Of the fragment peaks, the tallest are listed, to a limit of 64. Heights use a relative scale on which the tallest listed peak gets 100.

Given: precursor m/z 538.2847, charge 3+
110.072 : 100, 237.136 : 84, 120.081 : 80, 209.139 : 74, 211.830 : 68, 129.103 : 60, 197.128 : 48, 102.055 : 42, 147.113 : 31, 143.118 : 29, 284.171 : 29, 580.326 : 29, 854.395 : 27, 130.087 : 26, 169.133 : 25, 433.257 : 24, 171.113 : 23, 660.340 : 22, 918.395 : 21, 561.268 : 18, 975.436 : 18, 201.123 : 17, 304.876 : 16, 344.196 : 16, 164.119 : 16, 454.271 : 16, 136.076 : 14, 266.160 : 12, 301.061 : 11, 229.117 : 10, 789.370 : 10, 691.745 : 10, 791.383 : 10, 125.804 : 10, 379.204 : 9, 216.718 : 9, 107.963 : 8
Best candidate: KTAMEVEADIAGIHK (99%)
Modifications: none
Share of listed intensity explained: 37%
Cleavages seen: 7 of 14
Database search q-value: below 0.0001
Protein match: Uncharacterized protein YnbB (ynbB, P94479)
Position in protein: 13-27
Measured neutral mass: 1611.832 Da
Stretches of unproven order: K1-E5, A8-D9, I10-A11, G12-I13
Fragment matches: Imm-E (102.06), Imm-H (110.07), y1-H2O (129.10), y1-NH3 (130.09), y1 (147.11), y2-H2O (266.16), y2 (284.17), AGIH internal (379.20), y4 (454.27), b5 (561.27), b6 (660.34), b7 (789.37), b9 (975.44)

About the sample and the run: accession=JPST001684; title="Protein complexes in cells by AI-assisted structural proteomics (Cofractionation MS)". The sample was taken from Bacillus subtilis subsp. subtilis str. 168. Sample conditions: strain: 168. Protein cleavage by trypsin. Recorded on Q Exactive.